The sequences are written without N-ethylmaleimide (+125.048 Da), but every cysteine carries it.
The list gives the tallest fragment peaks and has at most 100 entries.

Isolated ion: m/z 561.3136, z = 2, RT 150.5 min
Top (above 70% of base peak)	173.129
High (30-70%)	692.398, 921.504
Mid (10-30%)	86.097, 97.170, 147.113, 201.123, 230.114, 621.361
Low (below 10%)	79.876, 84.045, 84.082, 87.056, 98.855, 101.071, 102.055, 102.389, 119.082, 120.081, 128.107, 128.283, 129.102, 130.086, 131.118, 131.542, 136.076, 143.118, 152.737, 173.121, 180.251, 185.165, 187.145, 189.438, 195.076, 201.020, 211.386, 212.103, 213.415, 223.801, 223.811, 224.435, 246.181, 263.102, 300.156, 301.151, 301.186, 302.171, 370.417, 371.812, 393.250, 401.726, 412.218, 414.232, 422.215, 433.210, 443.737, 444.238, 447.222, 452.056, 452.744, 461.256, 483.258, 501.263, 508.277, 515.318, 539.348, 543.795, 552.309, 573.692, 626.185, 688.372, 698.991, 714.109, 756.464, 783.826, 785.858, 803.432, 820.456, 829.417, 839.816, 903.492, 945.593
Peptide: SITQALDFVK
Estimated probability: 99%
Modifications: none
Molecular formula: C51H84N12O16
Theoretical neutral mass: 1120.6128 Da
Precursor mass error: -0.2 ppm
Intensity explained: 78%
Stretches of unproven order: S1-I2
Assignments: 173.129 -> a2, 921.504 -> y8, 692.398 -> y6, 201.123 -> b2, 86.097 -> immonium L/I, 230.114 -> internal-TQ, 147.113 -> y1, 621.361 -> y5, 820.456 -> y7, 508.277 -> y4, 120.081 -> immonium F, 803.432 -> y7-NH3, 393.250 -> y3, 302.171 -> b3, 552.309 -> p-H2O²⁺, 461.256 -> y8²⁺, 301.151 -> internal-TQA, 452.744 -> y8-NH3²⁺, 246.181 -> y2, 84.045 -> immonium Q-NH3, 84.082 -> immonium K-NH3, 401.726 -> y7-H2O²⁺, 263.102 -> internal-DF, 101.071 -> immonium Q, 129.102 -> y1-H2O, 212.103 -> internal-TQ-H2O, 483.258 -> b5-H2O, 130.086 -> y1-NH3, 903.492 -> y8-H2O, 447.222 -> internal-ALDF, 412.218 -> b4-H2O, 300.156 -> internal-ALD, 414.232 -> internal-ITQA, 501.263 -> b5

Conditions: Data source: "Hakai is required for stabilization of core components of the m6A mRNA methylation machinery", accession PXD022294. Organism of origin: Drosophila melanogaster. Recorded for this sample: strain: S2R+; material: cells; genotype: control knockdown (lacZ dsRNA). The proteins had been digested by trypsin. Mass spectrometer: Q Exactive Plus. Fragmentation method: HCD.